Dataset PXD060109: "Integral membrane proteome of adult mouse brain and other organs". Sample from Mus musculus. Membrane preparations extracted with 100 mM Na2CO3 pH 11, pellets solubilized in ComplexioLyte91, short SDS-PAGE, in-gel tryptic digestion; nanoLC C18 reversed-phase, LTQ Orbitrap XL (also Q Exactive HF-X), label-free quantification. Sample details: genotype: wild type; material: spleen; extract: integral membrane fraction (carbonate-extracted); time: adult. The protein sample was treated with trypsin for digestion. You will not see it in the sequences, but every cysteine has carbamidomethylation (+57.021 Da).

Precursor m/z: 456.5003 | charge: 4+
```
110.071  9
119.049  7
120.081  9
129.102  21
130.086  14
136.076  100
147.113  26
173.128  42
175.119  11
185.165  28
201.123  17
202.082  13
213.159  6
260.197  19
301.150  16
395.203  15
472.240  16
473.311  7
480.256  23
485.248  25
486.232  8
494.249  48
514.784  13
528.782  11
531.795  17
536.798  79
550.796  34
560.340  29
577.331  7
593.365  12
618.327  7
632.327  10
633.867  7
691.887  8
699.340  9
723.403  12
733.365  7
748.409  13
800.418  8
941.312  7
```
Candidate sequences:
#1 AREEFRPTIYSNVIK (very high)
Mods: none
Theoretical neutral mass: 1821.9737 Da
Error: -0.9 ppm
Intensity explained: 57%
Bonds covered: 8 of 14
Protein: Guanine nucleotide-binding protein subunit alpha-13 (Gna13, P27601)
Stretches of unproven order: A1-E4, F5-R6, P7-T8, N12-V13
Peak assignments:
```
110.071  9 ?
119.049  7 ?
120.081  9 immonium F
129.102  21 y1-H2O
130.086  14 y1-NH3
136.076  100 immonium Y
147.113  26 y1
173.128  42 ?
175.119  11 ?
185.165  28 internal VI-CO
201.123  17 ?
202.082  13 internal SN
213.159  6 internal VI
260.197  19 y2
301.150  16 internal SNV
395.203  15 b6++
472.240  16 ?
473.311  7 y4
480.256  23 ?
485.248  25 b8-H2O++
486.232  8 b4
494.249  48 b8++
514.784  13 ?
528.782  11 ?
531.795  17 ?
536.798  79 ?
550.796  34 b9++
560.340  29 y5
577.331  7 ?
593.365  12 ?
618.327  7 ?
632.327  10 b10++
633.867  7 ?
691.887  8 ?
699.340  9 ?
723.403  12 y6
733.365  7 ?
748.409  13 ?
800.418  8 ?
941.312  7 ?
```